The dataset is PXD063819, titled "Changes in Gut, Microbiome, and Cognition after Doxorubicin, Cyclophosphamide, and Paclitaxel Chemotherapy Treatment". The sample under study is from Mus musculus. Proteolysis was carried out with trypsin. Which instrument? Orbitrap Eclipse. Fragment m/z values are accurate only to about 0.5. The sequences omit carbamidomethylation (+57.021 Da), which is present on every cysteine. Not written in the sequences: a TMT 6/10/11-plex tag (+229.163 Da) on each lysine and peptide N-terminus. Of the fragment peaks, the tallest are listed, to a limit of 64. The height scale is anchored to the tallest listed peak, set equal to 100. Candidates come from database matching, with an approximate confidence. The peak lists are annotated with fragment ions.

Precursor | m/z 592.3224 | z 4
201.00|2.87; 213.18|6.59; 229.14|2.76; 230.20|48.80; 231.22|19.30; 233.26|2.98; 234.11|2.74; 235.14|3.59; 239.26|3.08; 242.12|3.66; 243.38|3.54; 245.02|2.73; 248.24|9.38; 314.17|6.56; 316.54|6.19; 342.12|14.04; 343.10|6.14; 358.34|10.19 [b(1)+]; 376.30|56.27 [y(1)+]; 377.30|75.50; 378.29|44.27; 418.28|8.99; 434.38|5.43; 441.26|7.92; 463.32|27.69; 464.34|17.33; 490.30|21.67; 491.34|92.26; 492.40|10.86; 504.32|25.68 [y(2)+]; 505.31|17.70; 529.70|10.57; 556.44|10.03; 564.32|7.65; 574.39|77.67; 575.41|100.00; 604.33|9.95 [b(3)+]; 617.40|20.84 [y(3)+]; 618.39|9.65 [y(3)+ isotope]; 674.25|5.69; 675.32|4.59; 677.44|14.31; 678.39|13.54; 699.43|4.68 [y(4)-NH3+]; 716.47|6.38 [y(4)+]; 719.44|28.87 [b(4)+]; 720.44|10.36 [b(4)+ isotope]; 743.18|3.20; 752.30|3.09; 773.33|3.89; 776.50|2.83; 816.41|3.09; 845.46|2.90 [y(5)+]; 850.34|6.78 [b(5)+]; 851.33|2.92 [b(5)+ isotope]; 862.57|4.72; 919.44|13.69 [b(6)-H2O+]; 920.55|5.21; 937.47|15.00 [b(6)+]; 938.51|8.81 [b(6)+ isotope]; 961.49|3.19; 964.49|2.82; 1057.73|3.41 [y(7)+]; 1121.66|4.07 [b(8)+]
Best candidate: QFVDMSLATSPDEVLQK
Match probability: 99%
Close rivals: none close
PTMs: only the fixed ones
Formula: C99[13C]8H174N22[15N]2O33S
Calculated monoisotopic mass: 2365.2605 Da
Intensity explained: 24%
Bonds covered: 12 of 16
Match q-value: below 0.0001
Source protein: Trehalase (Treh, Q9JLT2)
Organism: Mus musculus
Measured neutral mass: 2365.260 Da
Order not fixed by the main ion series: F2-V3, L7-A8, T9-S10, P11-D12